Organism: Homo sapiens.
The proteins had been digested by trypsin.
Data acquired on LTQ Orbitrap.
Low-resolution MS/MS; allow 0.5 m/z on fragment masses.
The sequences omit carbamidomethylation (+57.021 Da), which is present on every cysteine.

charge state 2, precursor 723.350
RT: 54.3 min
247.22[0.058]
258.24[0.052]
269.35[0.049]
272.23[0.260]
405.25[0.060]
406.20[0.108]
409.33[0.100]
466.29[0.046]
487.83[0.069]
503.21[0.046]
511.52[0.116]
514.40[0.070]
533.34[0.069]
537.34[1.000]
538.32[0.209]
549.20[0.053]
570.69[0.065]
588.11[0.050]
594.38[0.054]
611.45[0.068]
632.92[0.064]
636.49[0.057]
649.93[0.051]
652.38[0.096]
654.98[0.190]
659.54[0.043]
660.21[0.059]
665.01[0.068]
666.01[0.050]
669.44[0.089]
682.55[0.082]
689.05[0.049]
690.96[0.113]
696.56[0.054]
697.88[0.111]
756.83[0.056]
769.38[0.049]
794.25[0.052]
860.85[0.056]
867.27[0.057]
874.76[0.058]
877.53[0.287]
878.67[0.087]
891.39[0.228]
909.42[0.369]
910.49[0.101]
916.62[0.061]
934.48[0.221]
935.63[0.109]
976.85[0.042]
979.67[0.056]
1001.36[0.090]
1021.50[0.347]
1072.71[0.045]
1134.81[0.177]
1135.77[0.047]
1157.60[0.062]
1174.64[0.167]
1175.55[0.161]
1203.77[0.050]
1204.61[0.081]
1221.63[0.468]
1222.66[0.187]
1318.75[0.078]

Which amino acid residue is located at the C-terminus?
Arginine, R.

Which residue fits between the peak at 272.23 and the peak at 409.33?
Taking the difference yields 137.10, in agreement with histidine (H), residue mass 137.06.

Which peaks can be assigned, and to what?
272.23: y2+ +PR, 409.33: y3+ +H, 466.29: y4+ +G, 537.34: y5+ +A, 652.38: y6+ +D, 877.53: y8+ +PQ, 934.48: y9+ +G, 1021.50: y10+ +S, 511.52: y10++, 1134.81: y11+ +L, 1221.63: y12+ +S, 611.45: y12++, 654.98: y13++ +S, 909.42: b9+, 1174.64: b12+ +AGH, 916.62: y9-H2O+, 1203.77: y12-H2O+, 1204.61: y12-NH3+, 891.39: b9-H2O+, 1157.60: b12-NH3+, 538.32: y5+ isotope, 878.67: y8+ isotope, 910.49: b9+ isotope, 935.63: y9+ isotope, 1135.77: y11+ isotope, 1222.66: y12+ isotope

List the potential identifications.
HSSLSGPQDAGHPR (confidence 0.99)